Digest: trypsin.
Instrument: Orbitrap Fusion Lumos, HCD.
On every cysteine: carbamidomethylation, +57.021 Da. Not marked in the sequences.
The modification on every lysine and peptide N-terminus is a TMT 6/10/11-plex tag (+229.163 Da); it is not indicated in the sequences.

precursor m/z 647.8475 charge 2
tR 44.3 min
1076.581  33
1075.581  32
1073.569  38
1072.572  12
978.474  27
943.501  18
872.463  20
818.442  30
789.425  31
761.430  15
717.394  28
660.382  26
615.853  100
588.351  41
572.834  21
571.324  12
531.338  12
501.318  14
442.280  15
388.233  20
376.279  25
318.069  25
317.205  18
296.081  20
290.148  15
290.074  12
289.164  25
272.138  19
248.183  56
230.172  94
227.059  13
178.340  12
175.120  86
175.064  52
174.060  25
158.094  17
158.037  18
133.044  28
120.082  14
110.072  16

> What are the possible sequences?
SLTEEM[Oxidation]ALR
Reliability: 99%

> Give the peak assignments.
mz,ion
158.094,y1-NH3
175.120,y1
230.172,intact tag
317.205,b1
442.280,y4-CH4SO
531.338,b3
571.324,y5-CH4SO
615.853,p-CH4SO^2+
660.382,b4
761.430,a5
789.425,b5
872.463,b6-CH4SO
943.501,b7-CH4SO

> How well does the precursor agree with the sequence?
Referenced to the computed m/z of 647.8473, the error is +0.2 ppm.

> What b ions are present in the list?
b1, b3, b4 and b5.